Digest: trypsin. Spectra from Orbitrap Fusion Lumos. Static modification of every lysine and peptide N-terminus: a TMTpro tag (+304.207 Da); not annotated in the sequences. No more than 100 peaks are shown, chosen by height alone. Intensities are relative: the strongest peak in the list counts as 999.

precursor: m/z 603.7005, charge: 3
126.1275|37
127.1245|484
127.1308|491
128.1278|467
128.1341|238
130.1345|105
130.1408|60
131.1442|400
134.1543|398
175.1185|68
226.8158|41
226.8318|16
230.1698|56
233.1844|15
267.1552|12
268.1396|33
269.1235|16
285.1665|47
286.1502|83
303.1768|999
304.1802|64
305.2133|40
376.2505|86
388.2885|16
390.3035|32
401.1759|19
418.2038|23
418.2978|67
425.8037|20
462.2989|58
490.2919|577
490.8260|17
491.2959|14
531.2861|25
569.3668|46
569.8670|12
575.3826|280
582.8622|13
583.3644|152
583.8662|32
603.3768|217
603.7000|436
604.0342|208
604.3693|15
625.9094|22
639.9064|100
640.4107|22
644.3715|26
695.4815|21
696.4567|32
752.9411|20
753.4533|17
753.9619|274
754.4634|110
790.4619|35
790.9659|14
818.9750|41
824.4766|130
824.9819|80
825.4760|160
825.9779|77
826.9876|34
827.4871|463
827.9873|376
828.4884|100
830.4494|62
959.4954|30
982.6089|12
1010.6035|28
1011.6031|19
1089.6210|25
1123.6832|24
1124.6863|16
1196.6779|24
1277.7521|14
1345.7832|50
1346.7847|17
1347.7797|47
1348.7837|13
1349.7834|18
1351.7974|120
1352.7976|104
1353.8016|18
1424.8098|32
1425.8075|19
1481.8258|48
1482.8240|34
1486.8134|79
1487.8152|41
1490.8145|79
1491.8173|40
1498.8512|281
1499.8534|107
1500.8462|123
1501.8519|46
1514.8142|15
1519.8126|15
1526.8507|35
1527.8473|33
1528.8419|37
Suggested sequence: IKEWILDQR, very strong
Mods: only the fixed ones
Elemental formula: C71[13C]14H139N17[15N]4O21
Mass error: -0.5 ppm
Intensity explained: 54%
Cleavages seen: 8 of 8
Measured neutral mass: 1808.080 Da
Fragment assignments: 303.1768 is y2 | 127.1308 is reporter | 127.1245 is reporter | 128.1278 is reporter | 603.7000 is precursor^3+ | 131.1442 is reporter | 134.1543 is reporter | 753.9619 is b7^2+ | 128.1341 is reporter | 604.0342 is precursor^3+ isotope | 583.3644 is b4^2+ | 754.4634 is b7^2+ isotope | 130.1345 is reporter | 639.9064 is b5^2+ | 286.1502 is y2-NH3 | 175.1185 is y1 | 418.2978 is b1 | 304.1802 is y2 isotope | 830.4494 is y6 | 130.1408 is reporter | 285.1665 is y2-H2O | 305.2133 is cleaved tag | 126.1275 is reporter | 390.3035 is a1 | 583.8662 is b4^2+ isotope | 959.4954 is y7 | 644.3715 is y5 | 531.2861 is y4 | 418.2038 is y3 | 640.4107 is b5^2+ isotope | 425.8037 is b2^2+ | 401.1759 is y3-NH3 | 604.3693 is precursor^3+ 2nd isotope